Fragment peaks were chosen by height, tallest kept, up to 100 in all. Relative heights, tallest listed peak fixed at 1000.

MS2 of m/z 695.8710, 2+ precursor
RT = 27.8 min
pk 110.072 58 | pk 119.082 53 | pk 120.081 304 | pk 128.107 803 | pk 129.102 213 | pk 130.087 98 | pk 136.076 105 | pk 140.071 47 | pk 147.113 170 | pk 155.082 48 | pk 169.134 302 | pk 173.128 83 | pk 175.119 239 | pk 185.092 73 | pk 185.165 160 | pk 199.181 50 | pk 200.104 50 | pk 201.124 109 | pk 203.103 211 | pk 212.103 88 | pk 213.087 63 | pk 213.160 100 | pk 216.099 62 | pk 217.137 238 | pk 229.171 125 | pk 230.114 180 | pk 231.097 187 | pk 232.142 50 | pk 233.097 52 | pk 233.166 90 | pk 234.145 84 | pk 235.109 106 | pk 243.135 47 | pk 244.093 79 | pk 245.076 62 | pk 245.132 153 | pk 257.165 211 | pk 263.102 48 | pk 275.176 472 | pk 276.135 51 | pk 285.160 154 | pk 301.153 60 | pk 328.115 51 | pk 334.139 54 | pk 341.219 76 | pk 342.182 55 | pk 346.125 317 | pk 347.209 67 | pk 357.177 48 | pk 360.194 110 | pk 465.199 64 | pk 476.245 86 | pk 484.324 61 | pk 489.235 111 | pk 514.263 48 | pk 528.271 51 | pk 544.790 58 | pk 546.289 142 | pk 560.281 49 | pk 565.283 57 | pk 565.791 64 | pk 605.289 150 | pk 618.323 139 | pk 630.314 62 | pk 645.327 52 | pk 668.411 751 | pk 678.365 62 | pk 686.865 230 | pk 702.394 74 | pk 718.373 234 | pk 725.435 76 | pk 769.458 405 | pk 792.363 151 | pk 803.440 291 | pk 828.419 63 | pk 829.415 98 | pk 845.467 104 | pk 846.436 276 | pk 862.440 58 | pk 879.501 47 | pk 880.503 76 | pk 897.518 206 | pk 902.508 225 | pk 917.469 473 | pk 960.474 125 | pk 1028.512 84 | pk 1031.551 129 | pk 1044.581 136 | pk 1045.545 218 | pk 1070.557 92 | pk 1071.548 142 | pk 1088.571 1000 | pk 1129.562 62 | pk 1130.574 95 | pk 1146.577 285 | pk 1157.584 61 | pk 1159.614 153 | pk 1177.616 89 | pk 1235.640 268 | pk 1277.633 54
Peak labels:
y1	147.11
y2	234.15
y5	546.29
y6	702.39
y7	803.44
y8	902.51
y9	1031.55
y10	1088.57
y10++	544.79
y11	1235.64
y11++	618.32
b3	360.19
b4	489.24
y1-H2O	129.10
y1-NH3	130.09
y10-H2O	1070.56
y10-NH3	1071.55
b2-H2O	285.16
b3-H2O	342.18
b7-NH3	828.42
a1	128.11
a2	275.18
parent-H2O++	686.87
int FGE	334.14
imm(F)	120.08
Ranking:
1) [+42.0106]-LFGEVTRPTNSK	medium
Measured neutral mass: 1389.727 Da

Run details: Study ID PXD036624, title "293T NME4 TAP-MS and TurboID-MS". The sample was sourced from Homo sapiens. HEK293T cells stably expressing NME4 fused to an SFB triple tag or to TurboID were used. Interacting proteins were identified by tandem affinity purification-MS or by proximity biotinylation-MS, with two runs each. Sample details: strain: HEK293T; material: cells; treatment: bait: NME4. Protease: trypsin. MS instrument: Q Exactive HF | fragmentation: HCD.